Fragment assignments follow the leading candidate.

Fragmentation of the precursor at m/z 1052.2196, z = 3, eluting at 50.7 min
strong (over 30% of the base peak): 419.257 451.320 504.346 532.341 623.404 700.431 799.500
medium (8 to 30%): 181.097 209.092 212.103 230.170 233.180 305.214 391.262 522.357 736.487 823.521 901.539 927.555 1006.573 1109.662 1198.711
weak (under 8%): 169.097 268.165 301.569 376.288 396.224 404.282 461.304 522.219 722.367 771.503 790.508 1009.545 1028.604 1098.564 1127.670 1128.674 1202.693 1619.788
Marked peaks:
* 451.320 = y1
* 522.357 = y2
* 623.404 = y3
* 736.487 = y4
* 823.521 = y5
* 419.257 = b1
* 532.341 = b2
* 700.431 = b4
* 799.500 = b5
* 927.555 = b6
* 1028.604 = b7
* 1127.670 = b8
* 1198.711 = b9
* 1109.662 = b8-H2O
* 391.262 = a1
* 504.346 = a2
* 771.503 = a5
* 169.097 = int. PA
* 268.165 = int. PAV
* 396.224 = int. PAVQ
* 305.214 = whole tag
* 1128.674 = b8 isotope
Match: [+304.2071]-NLPAVQTVAPM[+15.9949]PEDSAENM[+15.9949]SITAK[+304.2071]
Conf.: highly likely, 90%
Chemical formula: C122[13C]14H226N30[15N]4O46S2
Precursor error: +5.9 ppm
Share of listed intensity explained: 76%
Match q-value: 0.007
Precursor neutral mass: 3153.637 Da
Residues the ladder does not order: P3-A4, P10-M19

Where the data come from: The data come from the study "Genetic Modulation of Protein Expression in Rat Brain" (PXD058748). The sample was taken from Rattus norvegicus. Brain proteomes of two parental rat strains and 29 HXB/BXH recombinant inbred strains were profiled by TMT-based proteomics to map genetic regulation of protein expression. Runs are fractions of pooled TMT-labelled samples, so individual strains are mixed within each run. Recorded for this sample: material: whole brain. Protease: trypsin. Fragment spectra were generated by HCD and measured on Orbitrap Fusion.